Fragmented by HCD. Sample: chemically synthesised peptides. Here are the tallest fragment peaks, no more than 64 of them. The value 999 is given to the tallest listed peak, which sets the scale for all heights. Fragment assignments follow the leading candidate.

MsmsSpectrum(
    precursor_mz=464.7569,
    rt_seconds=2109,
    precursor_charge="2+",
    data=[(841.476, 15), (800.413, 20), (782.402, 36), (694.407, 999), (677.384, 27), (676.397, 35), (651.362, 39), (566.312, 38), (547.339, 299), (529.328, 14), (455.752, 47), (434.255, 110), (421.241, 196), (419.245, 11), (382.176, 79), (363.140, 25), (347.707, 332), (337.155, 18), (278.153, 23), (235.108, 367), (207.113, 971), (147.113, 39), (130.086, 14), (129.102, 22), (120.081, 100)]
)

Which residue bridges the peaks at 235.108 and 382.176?
The step is 147.068; phenylalanine (F) has residue mass 147.068 and matches it.

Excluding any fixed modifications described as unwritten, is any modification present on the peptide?
Modifications to report: none.

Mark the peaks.
120.081,immonium F
129.102,y_1-H2O
130.086,y_1-NH3
147.113,y_1
207.113,a_2
235.108,b_2
278.153,y_2
347.707,y_5 2+
382.176,b_3
421.241,y_6 2+
434.255,y_3
455.752,precursor-H2O 2+
529.328,y_4-H2O
547.339,y_4
651.362,b_5
677.384,y_5-NH3
694.407,y_5
782.402,b_6
841.476,y_6

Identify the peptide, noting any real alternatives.
#1 SFFIRMK [secure]